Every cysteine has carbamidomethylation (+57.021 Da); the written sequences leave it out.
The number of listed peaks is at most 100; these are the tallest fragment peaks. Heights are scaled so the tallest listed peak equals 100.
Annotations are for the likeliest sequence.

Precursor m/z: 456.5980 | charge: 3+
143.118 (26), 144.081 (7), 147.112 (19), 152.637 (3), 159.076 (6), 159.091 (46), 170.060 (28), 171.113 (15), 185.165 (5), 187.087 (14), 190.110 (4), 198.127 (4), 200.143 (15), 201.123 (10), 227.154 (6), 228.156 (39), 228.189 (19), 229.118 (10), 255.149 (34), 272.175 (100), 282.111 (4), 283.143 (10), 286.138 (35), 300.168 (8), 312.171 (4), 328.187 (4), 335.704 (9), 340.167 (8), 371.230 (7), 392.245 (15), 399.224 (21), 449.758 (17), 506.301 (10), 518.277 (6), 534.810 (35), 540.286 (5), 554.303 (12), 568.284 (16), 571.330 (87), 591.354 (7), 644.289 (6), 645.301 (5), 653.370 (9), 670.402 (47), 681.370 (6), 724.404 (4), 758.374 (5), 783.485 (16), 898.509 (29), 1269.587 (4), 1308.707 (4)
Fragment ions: 143.12 [int. IG-CO], 159.09 [imm W], 171.11 [int. IG], 201.12 [int. LD-CO], 229.12 [int. LD], 286.14 [int. GLD], 300.17 [b2], 328.19 [int. DLV], 335.70 [y6 2+], 392.25 [y7 2+], 399.22 [int. IGLD], 449.76 [y8 2+], 506.30 [y9 2+], 534.81 [y10 2+], 554.30 [y5-NH3], 571.33 [y5], 591.35 [y11 2+], 653.37 [y6-NH3], 670.40 [y6], 783.49 [y7], 898.51 [y8]
Rank 1: WIGLDLVNGKPR
Match probability: 99%
Competing matches: none found
Formula: C63H102N18O16
Calculated mass: 1366.7721 Da
Matched intensity: 54%
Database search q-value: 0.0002
Source protein: T-complex protein 1 subunit alpha (TCP1, A0A3Q2HLJ5)
Protein positions: 492-503
Species: Equus caballus
Measured neutral mass: 1366.772 Da

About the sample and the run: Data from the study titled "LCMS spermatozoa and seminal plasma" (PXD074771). Source species: Equus caballus. Sample conditions: material: spermatozoa (semen pellet). The digesting enzyme was trypsin. MS/MS on Q Exactive HF, fragmentation by HCD.